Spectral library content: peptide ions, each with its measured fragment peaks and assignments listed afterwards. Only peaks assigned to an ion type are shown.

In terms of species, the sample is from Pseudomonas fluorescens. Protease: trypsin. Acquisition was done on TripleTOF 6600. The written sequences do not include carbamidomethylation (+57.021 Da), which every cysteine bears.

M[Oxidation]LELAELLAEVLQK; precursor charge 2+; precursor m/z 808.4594
86.097 57 Imm-L/I
261.128 30 b2
371.229 26 y3-17
574.302 26 b5
616.371 26 y5
687.409 51 y6
800.487 49 y7
816.413 26 b7
913.561 38 y8
1000.546 27 b9
1042.618 49 y9
1113.639 100 y10
1226.724 35 y11
1228.657 26 b11
1355.785 30 y12
Confidence in the match: fairly confident

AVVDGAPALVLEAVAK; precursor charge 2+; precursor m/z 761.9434
86.098 4 Imm-L/I
143.117 2 a2
147.114 2 y1
169.099 2 internal AP
171.113 14 b2
244.091 2 internal DGA
270.182 3 b3
343.163 2 internal VDGA
513.265 13 b6
517.302 2 y5
630.375 10 y6
729.455 3 y7
842.534 5 y8
913.560 2 y9
1010.625 100 y10
1081.664 10 y11
1138.673 5 y12
1253.714 64 y13
1352.779 12 y14
Confidence in the match: confident

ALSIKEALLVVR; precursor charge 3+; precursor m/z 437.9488
86.097 37 Imm-L/I
157.134 32 a2
175.117 6 y1
185.128 14 b2
373.262 35 y3
486.347 43 y4
599.433 6 y5
670.479 18 y6
713.429 73 b7
782.492 4 y7-17
799.511 14 y7
808.498 11 b8-18
826.506 63 b8
927.595 14 y8
939.570 17 b9
1127.724 100 y10
Confidence in the match: fairly confident